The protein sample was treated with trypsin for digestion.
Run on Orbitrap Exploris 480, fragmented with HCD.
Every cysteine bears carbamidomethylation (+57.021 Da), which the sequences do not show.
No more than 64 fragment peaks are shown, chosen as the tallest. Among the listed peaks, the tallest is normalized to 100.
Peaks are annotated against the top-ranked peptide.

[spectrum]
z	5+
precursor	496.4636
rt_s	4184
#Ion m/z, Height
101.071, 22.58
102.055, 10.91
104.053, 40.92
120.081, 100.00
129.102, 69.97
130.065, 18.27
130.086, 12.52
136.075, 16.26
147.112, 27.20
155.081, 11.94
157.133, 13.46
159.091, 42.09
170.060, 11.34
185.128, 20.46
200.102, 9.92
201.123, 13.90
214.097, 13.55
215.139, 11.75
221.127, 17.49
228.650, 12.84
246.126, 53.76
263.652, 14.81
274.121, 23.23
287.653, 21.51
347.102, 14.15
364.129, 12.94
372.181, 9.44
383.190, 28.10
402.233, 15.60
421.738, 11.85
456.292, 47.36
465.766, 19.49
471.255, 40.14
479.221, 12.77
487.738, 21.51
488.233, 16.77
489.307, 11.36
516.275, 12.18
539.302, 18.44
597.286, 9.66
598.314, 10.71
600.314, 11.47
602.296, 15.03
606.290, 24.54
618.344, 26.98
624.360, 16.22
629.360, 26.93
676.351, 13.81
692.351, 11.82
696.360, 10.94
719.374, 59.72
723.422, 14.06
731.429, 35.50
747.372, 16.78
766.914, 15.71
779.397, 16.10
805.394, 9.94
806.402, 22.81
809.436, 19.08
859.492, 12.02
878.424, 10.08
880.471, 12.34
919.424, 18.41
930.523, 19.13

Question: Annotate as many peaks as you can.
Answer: 147.11 y1 | 489.31 y4 | 618.34 y5 | 731.43 y6 | 859.49 y7 | 930.52 y8 | 465.77 y8(2+) | 539.30 y9(2+) | 766.91 y14(2+) | 471.26 b5 | 602.30 b6 | 129.10 y1-H2O | 130.09 y1-NH3 | 421.74 y7-NH3(2+) | 120.08 b3-H2O(2+) | 692.35 b14-H2O(2+) | 101.07 a2 | 102.06 imm E | 104.05 imm M

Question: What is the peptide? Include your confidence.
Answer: AGKDVMTDKPGVTTFAQLEDVKK
Posterior probability: 0.99

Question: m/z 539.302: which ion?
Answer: The signal at m/z 539.302 corresponds to y9(2+), namely the last 9 residues (FAQLEDVKK), charge 2+.

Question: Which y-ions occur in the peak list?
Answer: y1, y4, y5, y6, y7, y8, y9 and y14.